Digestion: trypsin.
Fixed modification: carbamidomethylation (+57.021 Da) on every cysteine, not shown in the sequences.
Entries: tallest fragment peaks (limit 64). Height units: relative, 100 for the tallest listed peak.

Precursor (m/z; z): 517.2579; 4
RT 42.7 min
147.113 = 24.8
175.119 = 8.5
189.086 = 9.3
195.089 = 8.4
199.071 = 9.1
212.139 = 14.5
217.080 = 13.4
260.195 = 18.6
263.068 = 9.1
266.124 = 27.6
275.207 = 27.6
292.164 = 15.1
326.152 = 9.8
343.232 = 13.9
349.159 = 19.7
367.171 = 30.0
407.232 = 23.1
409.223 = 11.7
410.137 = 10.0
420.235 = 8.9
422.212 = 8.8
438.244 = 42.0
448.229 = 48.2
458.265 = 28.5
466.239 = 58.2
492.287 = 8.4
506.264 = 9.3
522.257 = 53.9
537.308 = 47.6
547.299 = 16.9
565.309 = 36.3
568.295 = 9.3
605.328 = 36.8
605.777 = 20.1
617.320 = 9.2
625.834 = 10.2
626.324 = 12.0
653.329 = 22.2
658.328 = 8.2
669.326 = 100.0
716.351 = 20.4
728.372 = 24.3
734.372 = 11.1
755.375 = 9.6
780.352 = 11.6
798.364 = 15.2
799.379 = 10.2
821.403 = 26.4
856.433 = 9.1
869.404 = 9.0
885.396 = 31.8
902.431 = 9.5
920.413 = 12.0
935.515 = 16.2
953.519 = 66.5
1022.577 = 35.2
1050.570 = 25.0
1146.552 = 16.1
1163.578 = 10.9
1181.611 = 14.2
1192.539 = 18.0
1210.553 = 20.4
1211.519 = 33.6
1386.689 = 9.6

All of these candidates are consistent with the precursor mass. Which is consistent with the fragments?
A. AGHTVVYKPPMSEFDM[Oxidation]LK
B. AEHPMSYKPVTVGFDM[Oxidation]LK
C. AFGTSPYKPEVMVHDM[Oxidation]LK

It's A: AGHTVVYKPPMSEFDM[Oxidation]LK.

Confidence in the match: near certain, 99%
Peaks accounted for:
y1: 147.113
int SE-28: 189.086
int GH: 195.089
int SE-18: 199.071
int SE: 217.080
y2: 260.195
int DM[Oxidation]: 263.068
b3: 266.124
int YK: 292.164
int PPM: 326.152
y3-64: 343.232
b4-18: 349.159
b4: 367.171
y3: 407.232
int FDM[Oxidation]: 410.137
a5: 438.244
b5-18: 448.229
b5: 466.239
y4: 522.257
b6-18: 547.299
b6: 565.309
y5-64: 605.328
y10^2: 605.777
y5: 669.326
b7: 728.372
y6-64: 734.372
y6-18: 780.352
y6: 798.364
y7-64: 821.403
y7: 885.396
b9-18: 935.515
b9: 953.519
a10: 1022.577
b10: 1050.570
y10-64: 1146.552
b11: 1181.611
y10-18: 1192.539
y10: 1210.553